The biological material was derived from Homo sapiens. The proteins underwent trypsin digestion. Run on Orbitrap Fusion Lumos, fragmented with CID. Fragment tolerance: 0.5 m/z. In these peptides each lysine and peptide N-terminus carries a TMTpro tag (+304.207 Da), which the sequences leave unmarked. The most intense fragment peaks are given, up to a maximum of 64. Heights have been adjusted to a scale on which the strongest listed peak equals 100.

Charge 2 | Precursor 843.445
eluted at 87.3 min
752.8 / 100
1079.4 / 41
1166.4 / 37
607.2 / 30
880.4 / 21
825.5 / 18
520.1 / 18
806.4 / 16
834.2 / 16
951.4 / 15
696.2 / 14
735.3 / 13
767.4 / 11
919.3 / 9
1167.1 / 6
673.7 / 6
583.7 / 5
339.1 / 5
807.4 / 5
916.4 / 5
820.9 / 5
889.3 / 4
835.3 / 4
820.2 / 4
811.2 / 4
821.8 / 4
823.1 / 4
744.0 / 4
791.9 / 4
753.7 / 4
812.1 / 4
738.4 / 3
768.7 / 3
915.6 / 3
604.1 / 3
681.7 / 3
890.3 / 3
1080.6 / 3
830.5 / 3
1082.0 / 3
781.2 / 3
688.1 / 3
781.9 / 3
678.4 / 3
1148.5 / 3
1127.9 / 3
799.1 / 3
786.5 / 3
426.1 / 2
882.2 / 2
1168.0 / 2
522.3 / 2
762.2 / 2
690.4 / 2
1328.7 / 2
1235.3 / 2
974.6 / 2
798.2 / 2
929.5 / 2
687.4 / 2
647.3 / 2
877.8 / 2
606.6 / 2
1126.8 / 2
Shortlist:
1) NNAYLAQSPQLY (high)
Intensity explained: 46%
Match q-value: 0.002
Organism: Homo sapiens
Annotation: 520.1 [y4], 604.1 [b3], 607.2 [y5], 735.3 [y6], 767.4 [b4], 806.4 [y7], 807.4 [y7+i], 834.2 [parent-H2O(2+)], 880.4 [b5], 919.3 [y8], 951.4 [b6], 1079.4 [b7], 1080.6 [b7+i], 1148.5 [b8-H2O], 1166.4 [b8]